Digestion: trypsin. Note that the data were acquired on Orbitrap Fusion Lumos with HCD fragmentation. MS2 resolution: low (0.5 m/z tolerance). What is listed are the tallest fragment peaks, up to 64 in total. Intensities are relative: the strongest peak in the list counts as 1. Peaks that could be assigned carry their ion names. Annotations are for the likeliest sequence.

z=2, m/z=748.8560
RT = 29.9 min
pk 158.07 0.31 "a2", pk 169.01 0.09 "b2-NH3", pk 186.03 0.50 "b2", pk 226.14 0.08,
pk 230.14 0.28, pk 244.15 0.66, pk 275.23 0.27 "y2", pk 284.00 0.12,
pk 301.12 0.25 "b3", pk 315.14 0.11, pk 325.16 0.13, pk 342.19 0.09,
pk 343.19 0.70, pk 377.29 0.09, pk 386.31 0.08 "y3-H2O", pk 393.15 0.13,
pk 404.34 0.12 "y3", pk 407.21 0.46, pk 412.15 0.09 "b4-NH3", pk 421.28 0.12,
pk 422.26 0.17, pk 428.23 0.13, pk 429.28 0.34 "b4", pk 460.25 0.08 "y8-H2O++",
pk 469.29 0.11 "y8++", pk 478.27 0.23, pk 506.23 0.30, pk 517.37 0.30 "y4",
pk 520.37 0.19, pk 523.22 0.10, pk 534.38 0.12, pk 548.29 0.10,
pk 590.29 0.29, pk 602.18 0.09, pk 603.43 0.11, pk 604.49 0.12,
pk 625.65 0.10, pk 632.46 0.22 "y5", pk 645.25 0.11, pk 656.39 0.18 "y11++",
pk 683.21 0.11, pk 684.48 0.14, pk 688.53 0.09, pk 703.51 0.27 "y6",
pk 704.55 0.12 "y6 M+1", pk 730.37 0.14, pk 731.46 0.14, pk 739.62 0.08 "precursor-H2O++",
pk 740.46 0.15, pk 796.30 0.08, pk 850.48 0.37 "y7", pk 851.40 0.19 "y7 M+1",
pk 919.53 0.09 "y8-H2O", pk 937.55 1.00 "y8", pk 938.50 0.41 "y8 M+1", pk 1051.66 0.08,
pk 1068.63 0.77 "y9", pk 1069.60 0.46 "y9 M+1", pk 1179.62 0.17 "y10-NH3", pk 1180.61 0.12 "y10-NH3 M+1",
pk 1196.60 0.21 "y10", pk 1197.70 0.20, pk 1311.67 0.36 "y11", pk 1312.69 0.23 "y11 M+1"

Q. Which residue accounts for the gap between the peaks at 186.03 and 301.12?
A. The separation is 115.09, consistent with aspartate (D) at residue mass 115.03.

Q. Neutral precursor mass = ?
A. Take the m/z, subtract 1.00728, multiply what remains by 2, and you get 1495.697 Da.

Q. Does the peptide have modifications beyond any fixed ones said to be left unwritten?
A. No modification to report.

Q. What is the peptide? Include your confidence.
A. NADQMSFADIEKK (secure)